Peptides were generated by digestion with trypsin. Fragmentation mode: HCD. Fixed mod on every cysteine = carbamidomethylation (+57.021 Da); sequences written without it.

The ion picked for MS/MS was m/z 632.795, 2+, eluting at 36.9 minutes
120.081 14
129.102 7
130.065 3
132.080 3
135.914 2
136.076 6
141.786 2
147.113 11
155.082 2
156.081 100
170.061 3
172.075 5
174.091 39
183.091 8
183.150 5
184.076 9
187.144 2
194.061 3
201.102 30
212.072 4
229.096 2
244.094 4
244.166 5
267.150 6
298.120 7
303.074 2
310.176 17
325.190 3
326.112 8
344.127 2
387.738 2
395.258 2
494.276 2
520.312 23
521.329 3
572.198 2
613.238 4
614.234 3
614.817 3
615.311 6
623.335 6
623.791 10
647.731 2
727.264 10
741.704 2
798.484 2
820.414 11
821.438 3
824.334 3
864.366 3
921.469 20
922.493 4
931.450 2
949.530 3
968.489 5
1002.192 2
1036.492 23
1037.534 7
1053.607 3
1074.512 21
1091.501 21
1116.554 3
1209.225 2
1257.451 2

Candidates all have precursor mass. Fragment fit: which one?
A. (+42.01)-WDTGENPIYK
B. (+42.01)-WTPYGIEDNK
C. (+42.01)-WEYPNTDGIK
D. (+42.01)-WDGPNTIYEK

Candidate A, (+42.01)-WDTGENPIYK. The b and y ion matches total 8 for A, 3 for B, 4 for C and 5 for D.

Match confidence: 0.99
Marked peaks:
| m/z | ion |
|---|---|
| 129.10 | y1-H2O |
| 136.08 | imm(Y) |
| 147.11 | y1 |
| 201.10 | a1 |
| 229.10 | b1 |
| 310.18 | y2 |
| 326.11 | b2-H2O |
| 344.13 | b2 |
| 520.31 | y4 |
| 623.79 | parent-H2O++ |
| 727.26 | b6-H2O |
| 820.41 | y7 |
| 921.47 | y8 |
| 1036.49 | y9 |